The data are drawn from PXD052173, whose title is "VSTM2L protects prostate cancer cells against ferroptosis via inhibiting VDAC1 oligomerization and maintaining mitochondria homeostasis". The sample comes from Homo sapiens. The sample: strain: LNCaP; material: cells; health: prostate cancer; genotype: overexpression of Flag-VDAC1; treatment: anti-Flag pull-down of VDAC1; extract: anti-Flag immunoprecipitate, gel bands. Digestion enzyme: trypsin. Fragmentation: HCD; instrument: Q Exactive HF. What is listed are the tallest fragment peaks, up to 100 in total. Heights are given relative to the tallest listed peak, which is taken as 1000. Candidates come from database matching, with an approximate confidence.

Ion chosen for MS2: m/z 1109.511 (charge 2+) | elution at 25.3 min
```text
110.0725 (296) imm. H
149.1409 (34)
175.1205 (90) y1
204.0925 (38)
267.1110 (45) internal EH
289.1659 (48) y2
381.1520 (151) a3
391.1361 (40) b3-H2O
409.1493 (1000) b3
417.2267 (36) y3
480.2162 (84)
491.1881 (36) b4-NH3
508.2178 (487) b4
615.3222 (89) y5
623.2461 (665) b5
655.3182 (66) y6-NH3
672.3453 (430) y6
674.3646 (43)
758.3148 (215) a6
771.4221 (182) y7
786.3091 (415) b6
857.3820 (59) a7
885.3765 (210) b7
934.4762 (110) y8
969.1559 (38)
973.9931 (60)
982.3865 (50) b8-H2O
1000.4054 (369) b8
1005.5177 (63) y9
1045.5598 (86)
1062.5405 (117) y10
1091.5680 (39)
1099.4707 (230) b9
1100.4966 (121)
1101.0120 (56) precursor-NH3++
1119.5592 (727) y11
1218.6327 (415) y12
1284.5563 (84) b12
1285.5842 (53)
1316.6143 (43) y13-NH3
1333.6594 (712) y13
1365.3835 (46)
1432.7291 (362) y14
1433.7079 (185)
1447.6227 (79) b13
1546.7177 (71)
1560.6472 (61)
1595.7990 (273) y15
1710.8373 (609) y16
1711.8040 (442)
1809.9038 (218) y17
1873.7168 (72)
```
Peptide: [+27.9949]-NEHVDYVDVGGAYVGPTQNR - probable, 90%
Mods: formylation on the N-terminus
Elemental formula: C95H140N28O34
Monoisotopic mass: 2217.0087 Da
Cleavages seen: 16 of 19
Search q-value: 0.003
Residues whose order the peaks leave open: N1-H3, P16-T17